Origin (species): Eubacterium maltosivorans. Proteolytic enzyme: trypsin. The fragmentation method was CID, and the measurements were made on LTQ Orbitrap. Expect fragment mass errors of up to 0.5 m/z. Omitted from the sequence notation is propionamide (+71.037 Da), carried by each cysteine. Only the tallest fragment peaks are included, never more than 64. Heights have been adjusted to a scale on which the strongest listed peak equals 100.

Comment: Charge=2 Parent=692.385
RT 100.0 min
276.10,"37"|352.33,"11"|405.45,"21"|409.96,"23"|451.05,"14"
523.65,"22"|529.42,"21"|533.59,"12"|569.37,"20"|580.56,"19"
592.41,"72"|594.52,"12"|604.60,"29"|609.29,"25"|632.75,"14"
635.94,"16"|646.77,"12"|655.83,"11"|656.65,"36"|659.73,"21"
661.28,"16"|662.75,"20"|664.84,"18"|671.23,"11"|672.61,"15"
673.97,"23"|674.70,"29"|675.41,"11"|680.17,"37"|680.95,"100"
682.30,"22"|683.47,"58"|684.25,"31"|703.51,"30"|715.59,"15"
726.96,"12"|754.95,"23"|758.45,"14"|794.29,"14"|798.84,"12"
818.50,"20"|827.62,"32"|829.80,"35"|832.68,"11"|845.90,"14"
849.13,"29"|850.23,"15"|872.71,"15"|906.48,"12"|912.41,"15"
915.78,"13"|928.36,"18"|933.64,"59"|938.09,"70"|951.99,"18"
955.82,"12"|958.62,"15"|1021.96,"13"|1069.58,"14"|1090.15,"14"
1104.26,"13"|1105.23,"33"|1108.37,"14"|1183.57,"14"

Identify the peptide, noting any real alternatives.
(pyro)-QILLDDVAKETR (probable)

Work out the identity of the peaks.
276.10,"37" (y2)|352.33,"11" (y6++)|405.45,"21" (y3)|409.96,"23" (y7++)|451.05,"14" (?)
523.65,"22" (?)|529.42,"21" (?)|533.59,"12" (y4)|569.37,"20" (?)|580.56,"19" (y10++)
592.41,"72" (?)|594.52,"12" (?)|604.60,"29" (y5)|609.29,"25" (?)|632.75,"14" (?)
635.94,"16" (?)|646.77,"12" (?)|655.83,"11" (?)|656.65,"36" (?)|659.73,"21" (?)
661.28,"16" (?)|662.75,"20" (?)|664.84,"18" (?)|671.23,"11" (?)|672.61,"15" (?)
673.97,"23" (?)|674.70,"29" (?)|675.41,"11" (?)|680.17,"37" (?)|680.95,"100" (?)
682.30,"22" (?)|683.47,"58" (parent-H2O++)|684.25,"31" (?)|703.51,"30" (y6)|715.59,"15" (?)
726.96,"12" (?)|754.95,"23" (?)|758.45,"14" (?)|794.29,"14" (?)|798.84,"12" (?)
818.50,"20" (y7)|827.62,"32" (?)|829.80,"35" (?)|832.68,"11" (?)|845.90,"14" (?)
849.13,"29" (?)|850.23,"15" (?)|872.71,"15" (?)|906.48,"12" (?)|912.41,"15" (?)
915.78,"13" (?)|928.36,"18" (?)|933.64,"59" (y8)|938.09,"70" (?)|951.99,"18" (?)
955.82,"12" (?)|958.62,"15" (?)|1021.96,"13" (?)|1069.58,"14" (?)|1090.15,"14" (?)
1104.26,"13" (?)|1105.23,"33" (?)|1108.37,"14" (?)|1183.57,"14" (?)

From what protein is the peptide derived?
Ribonuclease Y (rny, A0A4V1GLX5), residues 151 to 162.

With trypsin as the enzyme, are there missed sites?
1; cleavage was missed after K9.

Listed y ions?
y2, y3, y4, y5, y6, y7, y8 and y10.